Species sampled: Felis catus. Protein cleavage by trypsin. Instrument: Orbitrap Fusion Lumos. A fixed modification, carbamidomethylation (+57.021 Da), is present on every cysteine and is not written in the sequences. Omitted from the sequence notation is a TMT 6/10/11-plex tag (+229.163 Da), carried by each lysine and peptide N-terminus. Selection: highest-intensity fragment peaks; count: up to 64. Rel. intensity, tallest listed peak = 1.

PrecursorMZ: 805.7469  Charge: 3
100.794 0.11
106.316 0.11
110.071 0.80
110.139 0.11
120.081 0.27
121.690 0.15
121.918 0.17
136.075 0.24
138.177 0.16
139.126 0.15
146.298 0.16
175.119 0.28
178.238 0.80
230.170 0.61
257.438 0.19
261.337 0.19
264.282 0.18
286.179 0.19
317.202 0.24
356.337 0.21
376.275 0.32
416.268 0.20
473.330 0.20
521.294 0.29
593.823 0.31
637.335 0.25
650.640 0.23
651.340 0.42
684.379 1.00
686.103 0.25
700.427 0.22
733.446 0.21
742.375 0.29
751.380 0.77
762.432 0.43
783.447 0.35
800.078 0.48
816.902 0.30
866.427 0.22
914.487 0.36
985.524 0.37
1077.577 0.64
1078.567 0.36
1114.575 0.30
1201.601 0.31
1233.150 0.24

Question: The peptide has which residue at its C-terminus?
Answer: The residue is arginine (R).

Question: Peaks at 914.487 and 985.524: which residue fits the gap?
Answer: Delta = 71.037; match: alanine (A) (residue mass 71.037).

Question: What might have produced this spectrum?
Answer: GFSLQLSDHSEAMVPVAGQGR
Probability: 99%
Other possibilities: n/a

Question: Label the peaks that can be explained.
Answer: 110.071 imm. H | 120.081 imm. F | 175.119 y1 | 230.170 cleaved tag | 521.294 b3 | 651.340 b10++ | 684.379 y7 | 742.375 b12-H2O++ | 751.380 b12++ | 762.432 b5 | 783.447 y8 | 800.078 p-NH3+++ | 816.902 b13++ | 866.427 b14++ | 914.487 y9 | 985.524 y10 | 1077.577 b8 | 1114.575 y11 | 1201.601 y12

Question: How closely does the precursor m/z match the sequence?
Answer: From the calculated m/z, 805.7478, an error of -1.1 ppm follows.

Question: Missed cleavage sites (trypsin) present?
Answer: The peptide contains none.

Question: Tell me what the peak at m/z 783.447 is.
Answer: Identity of m/z 783.447: y8 - the last 8 residues (VPVAGQGR), charge 1+.

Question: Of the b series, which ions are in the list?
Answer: b3, b5, b8, b10, b12, b13 and b14.